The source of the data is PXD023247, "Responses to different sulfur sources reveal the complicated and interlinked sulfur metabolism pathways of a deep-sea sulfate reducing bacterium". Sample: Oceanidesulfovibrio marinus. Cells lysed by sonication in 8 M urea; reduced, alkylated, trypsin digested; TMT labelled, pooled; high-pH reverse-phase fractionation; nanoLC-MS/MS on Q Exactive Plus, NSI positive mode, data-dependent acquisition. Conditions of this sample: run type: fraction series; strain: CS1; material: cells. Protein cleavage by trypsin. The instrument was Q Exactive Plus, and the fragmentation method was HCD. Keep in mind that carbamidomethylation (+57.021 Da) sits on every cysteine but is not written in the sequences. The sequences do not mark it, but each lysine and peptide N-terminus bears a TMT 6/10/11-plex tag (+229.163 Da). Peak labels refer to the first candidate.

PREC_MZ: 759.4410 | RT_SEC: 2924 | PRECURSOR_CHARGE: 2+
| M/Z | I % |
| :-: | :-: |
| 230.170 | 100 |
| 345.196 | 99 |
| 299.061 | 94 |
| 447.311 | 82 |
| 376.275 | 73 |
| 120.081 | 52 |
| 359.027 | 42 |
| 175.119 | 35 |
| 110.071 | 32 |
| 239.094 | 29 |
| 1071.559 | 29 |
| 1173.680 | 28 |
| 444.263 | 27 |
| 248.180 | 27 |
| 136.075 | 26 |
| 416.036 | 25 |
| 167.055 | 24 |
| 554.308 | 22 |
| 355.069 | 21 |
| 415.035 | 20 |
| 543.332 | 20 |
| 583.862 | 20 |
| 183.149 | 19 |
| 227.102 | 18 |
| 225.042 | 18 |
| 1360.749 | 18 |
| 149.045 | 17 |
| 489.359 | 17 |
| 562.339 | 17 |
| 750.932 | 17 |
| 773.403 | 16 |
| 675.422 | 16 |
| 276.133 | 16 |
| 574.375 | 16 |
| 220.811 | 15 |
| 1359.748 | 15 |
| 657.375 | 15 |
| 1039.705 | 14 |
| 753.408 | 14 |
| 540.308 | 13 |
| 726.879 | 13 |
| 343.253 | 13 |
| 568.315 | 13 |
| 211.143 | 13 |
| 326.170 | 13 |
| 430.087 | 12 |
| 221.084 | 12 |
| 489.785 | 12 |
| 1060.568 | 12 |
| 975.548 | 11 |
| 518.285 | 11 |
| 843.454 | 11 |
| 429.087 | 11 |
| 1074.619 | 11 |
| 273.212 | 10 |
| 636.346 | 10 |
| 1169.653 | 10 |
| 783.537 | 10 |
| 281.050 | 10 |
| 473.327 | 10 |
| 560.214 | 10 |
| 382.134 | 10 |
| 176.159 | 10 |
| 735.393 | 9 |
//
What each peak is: intact tag = 230.170, b1+ = 345.196, y1+ = 376.275, b2+ = 444.263, y2+ = 447.311, b3+ = 543.332, y3+ = 562.339, b4+ = 657.375, y4+ = 675.422, prec-NH3++ = 750.932, b5+ = 843.454, y6+ = 975.548, b7+ = 1071.559, y7+ = 1074.619, y8+ = 1173.680
Shortlist:
1) DVVNWLDAK | confident
Theoretical neutral mass: 1516.8655 Da; Bond coverage: 8 of 8; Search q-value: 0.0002; Precursor neutral mass: 1516.867 Da; Residues whose order the peaks leave open: none